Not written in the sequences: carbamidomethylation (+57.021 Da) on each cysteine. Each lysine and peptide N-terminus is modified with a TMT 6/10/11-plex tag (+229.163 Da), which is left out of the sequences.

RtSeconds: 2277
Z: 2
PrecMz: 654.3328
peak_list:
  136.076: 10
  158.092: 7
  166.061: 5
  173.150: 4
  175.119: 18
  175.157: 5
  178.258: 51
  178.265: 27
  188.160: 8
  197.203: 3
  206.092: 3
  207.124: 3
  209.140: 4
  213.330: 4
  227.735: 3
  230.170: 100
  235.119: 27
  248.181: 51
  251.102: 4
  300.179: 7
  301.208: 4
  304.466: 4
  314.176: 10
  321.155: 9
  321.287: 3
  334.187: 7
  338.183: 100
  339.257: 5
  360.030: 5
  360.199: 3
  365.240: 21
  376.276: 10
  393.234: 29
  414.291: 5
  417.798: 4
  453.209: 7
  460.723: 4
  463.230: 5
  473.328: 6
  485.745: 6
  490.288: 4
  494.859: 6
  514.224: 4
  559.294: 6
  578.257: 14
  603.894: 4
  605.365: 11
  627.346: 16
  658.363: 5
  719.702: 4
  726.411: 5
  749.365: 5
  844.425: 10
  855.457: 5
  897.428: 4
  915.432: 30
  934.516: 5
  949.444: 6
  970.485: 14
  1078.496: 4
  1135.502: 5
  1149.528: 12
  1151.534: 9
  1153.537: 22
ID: YPHVEDYR
Certainty: 99%
Lower-ranked matches: none
Chemical formula: C57[13C]4H87N14[15N]O17
Calculated monoisotopic mass: 1306.6509 Da
Backbone bonds with an ion: 7 of 7
Species: Cricetulus griseus
Neutral mass: 1306.651 Da
Marked peaks: 230.170 (cleaved tag); 338.183 (y2); 915.432 (y7); 393.234 (b1); 365.240 (a1); 175.119 (y1); 627.346 (b3); 578.257 (int(PHVED)); 970.485 (b6); 136.076 (imm(Y)); 321.155 (y2-17); 334.187 (int(PHV)); 158.092 (y1-17); 453.209 (y3); 485.745 (b6(2+)); 726.411 (b4); 855.457 (b5); 463.230 (int(PHVE)); 897.428 (y7-18); 490.288 (b2)

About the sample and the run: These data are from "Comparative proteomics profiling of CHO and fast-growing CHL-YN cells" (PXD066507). Origin (species): Cricetulus griseus. Peptides were produced with trypsin as the protease. Data were collected with HCD fragmentation on Orbitrap Fusion Lumos.